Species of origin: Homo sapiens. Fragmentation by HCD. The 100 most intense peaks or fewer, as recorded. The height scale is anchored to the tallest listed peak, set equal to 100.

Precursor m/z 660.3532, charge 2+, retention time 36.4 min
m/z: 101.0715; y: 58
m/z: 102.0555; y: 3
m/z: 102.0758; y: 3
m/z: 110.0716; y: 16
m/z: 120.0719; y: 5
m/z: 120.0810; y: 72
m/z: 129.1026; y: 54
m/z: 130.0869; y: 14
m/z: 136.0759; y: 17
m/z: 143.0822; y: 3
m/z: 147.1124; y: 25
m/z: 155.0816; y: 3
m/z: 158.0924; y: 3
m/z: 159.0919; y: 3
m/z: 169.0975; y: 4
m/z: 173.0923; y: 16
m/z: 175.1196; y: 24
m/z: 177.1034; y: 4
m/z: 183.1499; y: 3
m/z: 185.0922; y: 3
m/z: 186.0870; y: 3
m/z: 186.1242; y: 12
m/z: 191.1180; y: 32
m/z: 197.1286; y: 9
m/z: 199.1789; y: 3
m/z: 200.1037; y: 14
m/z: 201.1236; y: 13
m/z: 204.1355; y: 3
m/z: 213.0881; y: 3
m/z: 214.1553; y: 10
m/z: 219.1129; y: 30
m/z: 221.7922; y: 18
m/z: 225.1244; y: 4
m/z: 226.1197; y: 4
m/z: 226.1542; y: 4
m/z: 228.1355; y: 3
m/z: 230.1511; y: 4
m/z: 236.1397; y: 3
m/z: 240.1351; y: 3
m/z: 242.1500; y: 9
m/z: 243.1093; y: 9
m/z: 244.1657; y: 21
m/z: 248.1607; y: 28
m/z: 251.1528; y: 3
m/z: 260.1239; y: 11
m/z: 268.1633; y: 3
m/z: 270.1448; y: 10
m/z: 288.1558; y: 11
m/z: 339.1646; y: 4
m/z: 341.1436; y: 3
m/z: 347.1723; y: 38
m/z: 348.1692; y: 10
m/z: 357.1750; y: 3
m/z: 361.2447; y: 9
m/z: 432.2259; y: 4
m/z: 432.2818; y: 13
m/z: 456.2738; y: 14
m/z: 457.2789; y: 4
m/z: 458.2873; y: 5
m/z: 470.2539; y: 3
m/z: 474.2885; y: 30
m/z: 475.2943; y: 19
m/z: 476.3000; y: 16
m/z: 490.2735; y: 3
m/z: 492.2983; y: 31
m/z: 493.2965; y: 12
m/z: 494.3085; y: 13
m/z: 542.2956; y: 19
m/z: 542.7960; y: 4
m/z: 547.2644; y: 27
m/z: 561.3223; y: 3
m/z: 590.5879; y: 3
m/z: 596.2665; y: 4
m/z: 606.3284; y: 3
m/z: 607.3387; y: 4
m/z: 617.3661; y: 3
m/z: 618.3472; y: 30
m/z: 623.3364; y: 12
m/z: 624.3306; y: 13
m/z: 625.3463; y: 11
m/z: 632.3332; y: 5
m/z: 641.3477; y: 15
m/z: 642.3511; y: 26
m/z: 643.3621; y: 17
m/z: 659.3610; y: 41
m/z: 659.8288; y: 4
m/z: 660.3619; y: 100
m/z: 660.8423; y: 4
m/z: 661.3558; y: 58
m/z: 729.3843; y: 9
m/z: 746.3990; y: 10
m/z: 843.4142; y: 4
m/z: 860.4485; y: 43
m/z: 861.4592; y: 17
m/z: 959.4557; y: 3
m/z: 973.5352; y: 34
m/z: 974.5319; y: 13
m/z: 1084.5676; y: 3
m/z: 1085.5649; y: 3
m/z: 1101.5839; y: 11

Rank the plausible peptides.
FAQLNQGEAITK
How sure: 99%
Not ruled out: none

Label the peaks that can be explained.
147.1124 y1 +K; 248.1607 y2 +T; 361.2447 y3 +I; 432.2818 y4 +A; 561.3223 y5 +E; 618.3472 y6 +G; 746.3990 y7 +Q; 860.4485 y8 +N; 973.5352 y9 +L; 1101.5839 y10 +Q; 219.1129 b2 +FA; 347.1723 b3 +Q; 959.4557 b9; 129.1026 y1-H2O; 130.0869 y1-NH3; 230.1511 y2-H2O; 729.3843 y7-NH3; 843.4142 y8-NH3; 1084.5676 y10-NH3; 542.2956 y10-H2O(2+); 191.1180 a2; 101.0715 immonium Q; 102.0555 immonium E; 120.0810 immonium F; 102.0758 immonium Q iso1; 542.7960 y10-H2O(2+) iso1; 861.4592 y8 iso1; 974.5319 y9 iso1; 1085.5649 y10-NH3 iso1